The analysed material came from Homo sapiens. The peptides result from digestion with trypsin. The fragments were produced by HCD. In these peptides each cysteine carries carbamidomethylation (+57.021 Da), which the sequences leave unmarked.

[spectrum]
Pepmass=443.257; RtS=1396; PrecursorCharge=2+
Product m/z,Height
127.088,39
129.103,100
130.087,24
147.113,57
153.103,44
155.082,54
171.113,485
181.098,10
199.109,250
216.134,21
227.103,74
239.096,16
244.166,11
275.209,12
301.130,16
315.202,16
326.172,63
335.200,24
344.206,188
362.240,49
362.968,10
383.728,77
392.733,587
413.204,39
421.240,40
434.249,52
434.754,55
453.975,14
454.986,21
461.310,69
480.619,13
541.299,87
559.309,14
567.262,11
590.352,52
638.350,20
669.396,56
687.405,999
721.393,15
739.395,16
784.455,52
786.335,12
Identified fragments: 147.113 y1 | 275.209 y2 | 362.240 y3 | 461.310 y4 | 590.352 y5 | 687.405 y6 | 344.206 y6^2 | 784.455 y7 | 392.733 y7^2 | 199.109 b2 | 739.395 b7 | 129.103 y1-H2O | 130.087 y1-NH3 | 669.396 y6-H2O | 335.200 y6-H2O^2 | 383.728 y7-H2O^2 | 181.098 b2-H2O | 721.393 b7-H2O | 171.113 a2 | 434.249 precursor-H2O^2 | 216.134 int. SK | 227.103 int. PE | 315.202 int. VSK | 326.172 int. PEV | 413.204 int. PEVS | 541.299 int. PEVSK | 638.350 int. PPEVSK | 434.754 precursor-H2O^2 13C
Call: TPPEVSKK [confident]
Molecular formula: C39H68N10O13 | Neutral mass: 884.499 Da